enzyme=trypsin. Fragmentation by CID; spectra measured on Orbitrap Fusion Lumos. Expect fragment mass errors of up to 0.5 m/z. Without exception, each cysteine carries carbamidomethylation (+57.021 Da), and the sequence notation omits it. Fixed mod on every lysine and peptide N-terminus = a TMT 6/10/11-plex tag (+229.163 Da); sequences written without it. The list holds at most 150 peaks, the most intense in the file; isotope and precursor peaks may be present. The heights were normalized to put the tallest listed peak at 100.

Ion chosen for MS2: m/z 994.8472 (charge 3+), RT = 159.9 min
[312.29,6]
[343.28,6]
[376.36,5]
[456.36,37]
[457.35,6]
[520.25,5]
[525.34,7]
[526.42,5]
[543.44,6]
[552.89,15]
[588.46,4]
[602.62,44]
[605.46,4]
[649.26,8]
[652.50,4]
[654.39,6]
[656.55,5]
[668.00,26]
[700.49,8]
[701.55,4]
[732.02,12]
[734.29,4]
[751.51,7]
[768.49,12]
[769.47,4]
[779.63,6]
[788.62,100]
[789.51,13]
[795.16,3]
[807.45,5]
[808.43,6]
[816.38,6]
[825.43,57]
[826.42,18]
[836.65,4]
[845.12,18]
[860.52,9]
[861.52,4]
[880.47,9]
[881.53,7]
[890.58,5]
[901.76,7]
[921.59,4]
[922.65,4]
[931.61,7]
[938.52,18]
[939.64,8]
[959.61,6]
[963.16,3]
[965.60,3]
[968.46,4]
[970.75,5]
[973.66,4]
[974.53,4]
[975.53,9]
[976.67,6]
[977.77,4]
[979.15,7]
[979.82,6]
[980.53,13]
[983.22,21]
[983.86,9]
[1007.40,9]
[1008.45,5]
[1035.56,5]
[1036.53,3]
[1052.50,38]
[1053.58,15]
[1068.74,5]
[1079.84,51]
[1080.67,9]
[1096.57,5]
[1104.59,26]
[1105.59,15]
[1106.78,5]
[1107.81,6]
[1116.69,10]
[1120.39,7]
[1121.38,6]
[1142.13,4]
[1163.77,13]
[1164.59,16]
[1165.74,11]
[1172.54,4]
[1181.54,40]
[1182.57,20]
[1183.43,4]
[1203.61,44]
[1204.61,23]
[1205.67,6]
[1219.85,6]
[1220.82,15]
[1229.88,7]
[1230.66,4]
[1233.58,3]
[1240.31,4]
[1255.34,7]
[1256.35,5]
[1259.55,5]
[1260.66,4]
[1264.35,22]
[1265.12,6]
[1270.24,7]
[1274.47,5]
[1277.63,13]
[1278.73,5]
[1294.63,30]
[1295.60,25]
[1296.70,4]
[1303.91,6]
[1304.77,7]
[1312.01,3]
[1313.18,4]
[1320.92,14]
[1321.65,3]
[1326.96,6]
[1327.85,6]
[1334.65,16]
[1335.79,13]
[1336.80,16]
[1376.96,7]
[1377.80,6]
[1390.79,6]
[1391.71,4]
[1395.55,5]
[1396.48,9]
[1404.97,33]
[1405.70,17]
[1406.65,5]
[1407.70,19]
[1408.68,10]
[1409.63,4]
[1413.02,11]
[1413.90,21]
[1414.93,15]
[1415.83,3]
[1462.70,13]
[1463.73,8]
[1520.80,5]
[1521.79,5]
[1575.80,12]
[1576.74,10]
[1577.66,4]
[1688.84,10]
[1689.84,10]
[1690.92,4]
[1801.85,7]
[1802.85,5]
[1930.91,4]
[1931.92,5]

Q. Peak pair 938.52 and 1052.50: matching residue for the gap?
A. The gap amounts to 113.98; the matching residue is asparagine (N) at residue mass 114.04.

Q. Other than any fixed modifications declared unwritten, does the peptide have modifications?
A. No reportable modification.

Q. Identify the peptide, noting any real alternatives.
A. IIPFCDEVMQLLLENLGNENVHR
Conf.: very high

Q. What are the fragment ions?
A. 788.62 [b11^2], 825.43 [y7], 1079.84 [b16^2], 1203.61 [b8], 1181.54 [y10], 1052.50 [y9], 456.36 [b2], 1404.97 [b22^2], 1294.63 [y11], 1104.59 [b7], 668.00 [b9^2], 1295.60 [y11 isotope], 1204.61 [b8 isotope], 1264.35 [y21^2], 1182.57 [y10 isotope], 1407.70 [y12], 826.42 [y7 isotope], 845.12 [b12^2], 938.52 [y8], 1334.65 [b9], 1220.82 [b19-H2O^2], 552.89 [b7^2], 1105.59 [b7 isotope], 1053.58 [y9 isotope], 1320.92 [y22^2], 1335.79 [b9 isotope], 1462.70 [b10], 1277.63 [b20-H2O^2 or y11-NH3], 732.02 [b10^2], 768.49 [y6], 1575.80 [b11], 1576.74 [b11 isotope], 1408.68 [y12 isotope], 1689.84 [b12 isotope], 1688.84 [b12], 860.52 [b5], 975.53 [b6], 1463.73 [b10 isotope], 939.64 [y8 isotope], 700.49 [b4], 654.39 [y5], 457.35 [b2 isotope], 343.28 [b1], 312.29 [y2], 976.67 [b6 isotope], 1520.80 [y13], 1521.79 [y13 isotope], 890.58 [y15^2], 1931.92 [b14 isotope], 769.47 [y6 isotope], 1930.91 [b14], 861.52 [b5 isotope], 1142.13 [y19^2], 701.55 [b4 isotope]

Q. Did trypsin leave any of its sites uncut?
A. Missed sites: 0.

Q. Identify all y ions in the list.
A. y2, y5, y6, y7, y8, y9, y10, y11, y12, y13, y15, y19, y21 and y22.

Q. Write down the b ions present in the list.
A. b1, b2, b4, b5, b6, b7, b8, b9, b10, b11, b12, b14, b16 and b22.

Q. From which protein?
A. Importin subunit beta-1 (KPNB1, Q14974), residues 685 to 707.